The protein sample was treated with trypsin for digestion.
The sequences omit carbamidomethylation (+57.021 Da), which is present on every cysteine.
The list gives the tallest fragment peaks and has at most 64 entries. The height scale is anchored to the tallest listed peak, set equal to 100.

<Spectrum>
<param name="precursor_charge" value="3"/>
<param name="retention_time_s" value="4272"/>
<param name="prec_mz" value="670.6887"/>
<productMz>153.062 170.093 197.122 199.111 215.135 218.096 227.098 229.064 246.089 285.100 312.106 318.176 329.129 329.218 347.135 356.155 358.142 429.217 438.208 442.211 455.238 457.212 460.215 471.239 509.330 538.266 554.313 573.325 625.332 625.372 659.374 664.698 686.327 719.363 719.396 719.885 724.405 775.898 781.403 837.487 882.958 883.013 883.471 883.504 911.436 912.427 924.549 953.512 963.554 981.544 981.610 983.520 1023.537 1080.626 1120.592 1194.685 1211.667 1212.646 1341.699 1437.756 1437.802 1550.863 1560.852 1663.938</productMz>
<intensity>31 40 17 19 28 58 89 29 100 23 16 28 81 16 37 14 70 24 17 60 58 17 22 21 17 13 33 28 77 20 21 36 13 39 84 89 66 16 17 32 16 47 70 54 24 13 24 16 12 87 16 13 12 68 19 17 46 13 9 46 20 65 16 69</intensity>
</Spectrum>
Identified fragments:
* 318.176 = y3
* 455.238 = y4
* 554.313 = y5
* 625.332 = y6
* 724.405 = y7
* 837.487 = y8
* 981.544 = y10
* 1080.626 = y11
* 1211.667 = y12
* 1437.756 = y14
* 1550.863 = y15
* 1663.938 = y16
* 246.089 = b2
* 347.135 = b3
* 460.215 = b4
* 438.208 = y4-17
* 963.554 = y10-18
* 229.064 = b2-17
* 329.129 = b3-18
* 442.211 = b4-18
* 781.403 = b7-18
* 912.427 = b8-18
* 218.096 = a2
* 664.698 = precursor-18^3+
* 358.142 = internal PEM
* 457.212 = internal PEMV
Rank 1: NMTIIPEMVGSIVAVHNGK [0.99]
Mods: none; Formula: C87H148N24O26S2; Precursor mass error: +0.2 ppm; Backbone bonds with an ion: 13 of 18; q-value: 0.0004